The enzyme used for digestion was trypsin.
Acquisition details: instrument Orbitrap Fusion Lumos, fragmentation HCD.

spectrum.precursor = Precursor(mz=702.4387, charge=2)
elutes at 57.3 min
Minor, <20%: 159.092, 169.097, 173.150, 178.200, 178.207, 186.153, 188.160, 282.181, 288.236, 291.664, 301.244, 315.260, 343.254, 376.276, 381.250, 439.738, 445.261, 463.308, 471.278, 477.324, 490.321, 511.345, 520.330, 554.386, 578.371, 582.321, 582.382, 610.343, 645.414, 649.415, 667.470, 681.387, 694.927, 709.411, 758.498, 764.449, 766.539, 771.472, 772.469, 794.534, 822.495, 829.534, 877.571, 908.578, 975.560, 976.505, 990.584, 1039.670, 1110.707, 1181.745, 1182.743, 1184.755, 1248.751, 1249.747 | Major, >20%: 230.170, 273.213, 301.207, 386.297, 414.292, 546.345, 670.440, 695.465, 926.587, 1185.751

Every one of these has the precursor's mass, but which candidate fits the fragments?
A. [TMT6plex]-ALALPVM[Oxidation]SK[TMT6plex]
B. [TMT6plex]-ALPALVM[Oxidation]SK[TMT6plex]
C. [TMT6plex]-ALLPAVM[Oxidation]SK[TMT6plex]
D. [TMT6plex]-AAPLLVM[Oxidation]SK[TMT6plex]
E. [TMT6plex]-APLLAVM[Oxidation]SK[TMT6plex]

B, i.e. [TMT6plex]-ALPALVM[Oxidation]SK[TMT6plex]. b and y ion matches: 9 for A, 12 for B, 9 for C, 9 for D and 8 for E.

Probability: 99%
Peaks accounted for: 230.170 tag ion, 273.213 a1, 282.181 int. LPA, 301.207 b1, 376.276 y1, 381.250 int. PALV, 386.297 a2, 414.292 b2, 463.308 y2, 511.345 b3, 546.345 y3-CH4SO, 554.386 a4, 582.382 b4, 610.343 y3, 645.414 y4-CH4SO, 667.470 a5, 670.440 p-CH4SO²⁺, 695.465 b5, 709.411 y4, 758.498 y5-CH4SO, 766.539 a6, 794.534 b6, 822.495 y5, 829.534 y6-CH4SO, 877.571 b7-CH4SO, 926.587 y7-CH4SO, 990.584 y7, 1039.670 y8-CH4SO